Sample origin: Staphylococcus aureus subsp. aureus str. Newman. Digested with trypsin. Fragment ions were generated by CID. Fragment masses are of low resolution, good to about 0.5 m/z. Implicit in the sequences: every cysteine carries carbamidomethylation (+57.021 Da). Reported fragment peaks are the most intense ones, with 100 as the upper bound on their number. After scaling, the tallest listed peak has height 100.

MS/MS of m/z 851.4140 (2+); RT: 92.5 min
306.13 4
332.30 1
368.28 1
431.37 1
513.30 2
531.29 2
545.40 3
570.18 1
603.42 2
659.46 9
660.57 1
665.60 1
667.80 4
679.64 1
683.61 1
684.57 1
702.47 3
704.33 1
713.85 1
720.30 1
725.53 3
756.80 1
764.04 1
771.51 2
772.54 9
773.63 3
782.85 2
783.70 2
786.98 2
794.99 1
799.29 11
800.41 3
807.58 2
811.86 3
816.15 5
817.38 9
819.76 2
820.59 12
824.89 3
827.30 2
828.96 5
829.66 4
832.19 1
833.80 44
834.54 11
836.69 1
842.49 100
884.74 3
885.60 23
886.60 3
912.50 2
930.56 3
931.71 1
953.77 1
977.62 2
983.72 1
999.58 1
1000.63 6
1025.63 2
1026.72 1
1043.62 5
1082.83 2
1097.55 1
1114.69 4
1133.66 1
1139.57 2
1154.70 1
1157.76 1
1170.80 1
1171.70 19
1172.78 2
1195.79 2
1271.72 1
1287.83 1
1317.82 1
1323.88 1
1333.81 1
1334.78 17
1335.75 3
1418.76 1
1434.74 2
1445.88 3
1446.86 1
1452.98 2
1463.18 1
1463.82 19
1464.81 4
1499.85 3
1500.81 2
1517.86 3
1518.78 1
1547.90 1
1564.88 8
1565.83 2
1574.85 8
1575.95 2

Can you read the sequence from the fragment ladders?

With a charge of 2+, the precursor at m/z 851.4140 amounts to 1700.813 Da as a neutral molecule.

y series | from C-terminus | start H2O + H+ (19.018):
y 545.40: +526.38 = a gap of unknown composition
y 659.46: +114.06 = N
y 772.54: +113.08 = L/I
y 885.60: +113.06 = L/I
y 1000.63: +115.03 = D
y 1114.69: +114.06 = N
y 1171.70: +57.01 = G
y 1334.78: +163.08 = Y
y 1463.82: +129.04 = E
y 1564.88: +101.06 = T
Gap from the last y ion to MH+: 136.94 = H

b fragments, read from the N-terminus, starting with one proton (1.007):
b 702.47: +701.46 = a gap of unknown composition
b 817.38: +114.91 = D
b 930.56: +113.18 = L/I
b 1043.62: +113.06 = L/I
b 1517.86: +474.24 = a gap of unknown composition
Gap from the last b ion to MH+ - H2O: 165.95 = a gap of unknown composition

The complement of y 545.40 lies 360.43 from b 1517.86: a gap of unknown composition

Result: HTEYGNDLLN[360.43][165.95], incomplete where a mass is shown. L = Leu or Ile.

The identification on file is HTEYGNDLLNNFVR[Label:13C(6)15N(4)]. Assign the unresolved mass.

NFV accounts for the 360.43 gap (calc. 360.180).
R[Label:13C(6)15N(4)] accounts for the 165.95 gap (calc. 166.109).
Total: 1700.815 Da calculated, 1700.813 Da from the precursor.

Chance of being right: 99%
Interpreted peaks: 842.49: prec-H2O++, 885.60: y7+, 1171.70: y10+, 1463.82: y12+, 1334.78: y11+, 799.29: b7-H2O+, 817.38: b7+, 659.46: y5+, 772.54: y6+, 1564.88: y13+, 1000.63: y8+, 1043.62: b9+, 1464.81: y12+ M+1, 1114.69: y9+, 1335.75: y11+ M+1, 886.60: y7+ M+1, 1445.88: y12-H2O+, 1517.86: b13+, 773.63: y6+ M+1, 702.47: b6+, 545.40: y4+, 930.56: b8+, 1499.85: b13-H2O+, 1172.78: y10+ M+1, 1565.83: y13+ M+1, 1518.78: b13+ M+1, 660.57: y5+ M+1, 931.71: b8+ M+1